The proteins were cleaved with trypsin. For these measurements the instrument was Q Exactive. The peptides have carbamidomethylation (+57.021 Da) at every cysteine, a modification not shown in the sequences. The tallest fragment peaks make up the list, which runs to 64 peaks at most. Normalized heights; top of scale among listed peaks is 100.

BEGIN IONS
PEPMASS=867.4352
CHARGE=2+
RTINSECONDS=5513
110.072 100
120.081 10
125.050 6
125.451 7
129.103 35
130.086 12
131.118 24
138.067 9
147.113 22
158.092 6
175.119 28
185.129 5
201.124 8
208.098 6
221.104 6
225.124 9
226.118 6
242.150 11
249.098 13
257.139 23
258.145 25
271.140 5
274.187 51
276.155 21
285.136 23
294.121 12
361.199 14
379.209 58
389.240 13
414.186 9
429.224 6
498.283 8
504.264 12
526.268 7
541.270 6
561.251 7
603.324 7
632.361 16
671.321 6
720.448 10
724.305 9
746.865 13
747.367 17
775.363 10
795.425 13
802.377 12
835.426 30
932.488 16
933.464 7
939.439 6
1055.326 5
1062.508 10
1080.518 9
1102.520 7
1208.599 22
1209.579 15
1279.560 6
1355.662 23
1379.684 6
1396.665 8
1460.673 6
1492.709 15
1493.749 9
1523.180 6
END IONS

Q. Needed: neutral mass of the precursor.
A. The expression (m/z − 1.00728) × 2 evaluates to 1732.856 Da.

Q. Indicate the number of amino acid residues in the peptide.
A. 13 residues long.

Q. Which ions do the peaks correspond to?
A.
* 147.113 = y1 +K
* 276.155 = y2 +E
* 389.240 = y3 +L
* 504.264 = y4 +D
* 632.361 = y5 +K
* 795.425 = y6 +Y
* 932.488 = y7 +H
* 1208.599 = y9 +FE
* 1355.662 = y10 +F
* 1492.709 = y11 +H
* 746.865 = y11++
* 242.150 = b2 +IQ
* 379.209 = b3 +H
* 526.268 = b4 +F
* 802.377 = b6 +FE
* 939.439 = b7 +H
* 1102.520 = b8 +Y
* 129.103 = y1-H2O
* 130.086 = y1-NH3
* 258.145 = y2-H2O
* 225.124 = b2-NH3
* 361.199 = b3-H2O
* 498.283 = a4
* 257.139 = internal HF-CO
* 285.136 = internal HF
* 429.224 = internal HYK
* 110.072 = Imm-H
* 120.081 = Imm-F
* 747.367 = y11++ isotope

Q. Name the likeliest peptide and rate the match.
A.
- IQHFFEHYKDLEK, 99%

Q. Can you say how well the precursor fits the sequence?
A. With a calculated m/z of 867.4359, the error comes to -0.8 ppm.

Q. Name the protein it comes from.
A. Inorganic pyrophosphatase (ppa, A0ABR4RBX6), residues 135 to 147.

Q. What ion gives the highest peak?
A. m/z 110.072 is Imm-H: the immonium ion of histidine.

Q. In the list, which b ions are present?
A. b2, b3, b4, b6, b7 and b8.